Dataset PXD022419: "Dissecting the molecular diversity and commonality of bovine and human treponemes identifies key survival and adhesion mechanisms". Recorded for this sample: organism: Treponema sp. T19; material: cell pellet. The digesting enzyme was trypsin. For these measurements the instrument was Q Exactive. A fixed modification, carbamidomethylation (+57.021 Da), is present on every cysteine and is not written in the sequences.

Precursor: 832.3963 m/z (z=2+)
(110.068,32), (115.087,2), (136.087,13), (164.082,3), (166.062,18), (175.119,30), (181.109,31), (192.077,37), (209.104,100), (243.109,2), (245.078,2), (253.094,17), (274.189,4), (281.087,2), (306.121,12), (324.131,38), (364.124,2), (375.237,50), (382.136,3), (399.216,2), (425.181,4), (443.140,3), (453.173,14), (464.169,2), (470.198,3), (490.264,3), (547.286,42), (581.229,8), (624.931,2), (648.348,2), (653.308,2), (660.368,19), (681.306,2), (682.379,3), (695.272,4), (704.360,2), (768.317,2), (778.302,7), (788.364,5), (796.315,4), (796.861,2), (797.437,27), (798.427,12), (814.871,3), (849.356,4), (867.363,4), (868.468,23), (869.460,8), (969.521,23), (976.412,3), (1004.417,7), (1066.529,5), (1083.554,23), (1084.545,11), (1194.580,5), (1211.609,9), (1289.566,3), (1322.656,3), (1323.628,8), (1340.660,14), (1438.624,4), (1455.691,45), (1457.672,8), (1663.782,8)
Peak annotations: 175.119 is y1, 181.109 is a2, 209.104 is b2, 243.109 is internal QN, 245.078 is internal DE, 253.094 is internal HD, 274.189 is y2, 306.121 is b3-H2O, 324.131 is b3, 364.124 is internal HDE-H2O, 375.237 is y3, 382.136 is internal HDE, 399.216 is y7++, 425.181 is b8-H2O++, 453.173 is b4, 490.264 is y4, 547.286 is y5, 581.229 is b5, 660.368 is y6, 695.272 is b6, 778.302 is b7-H2O, 788.364 is y14-NH3++, 796.315 is b7, 797.437 is y7, 849.356 is b8-H2O, 867.363 is b8, 868.468 is y8, 969.521 is y9, 1004.417 is b9, 1066.529 is y10-NH3, 1083.554 is y10, 1194.580 is y11-NH3, 1211.609 is y11, 1289.566 is b12, 1322.656 is y12-H2O, 1323.628 is y12-NH3, 1340.660 is y12, 1455.691 is y13, 1663.782 is parent
Call: AHDEQNTAHIGDTVR
Reliability: almost certain, 99%
Calculated monoisotopic mass: 1662.7710 Da
Precursor error: +4.2 ppm
Matched intensity: 77%
Cleavages seen: 13 of 14
Protein: Small ribosomal subunit protein uS17 (rpsQ, A0AA87TFT2)
Measured neutral mass: 1662.778 Da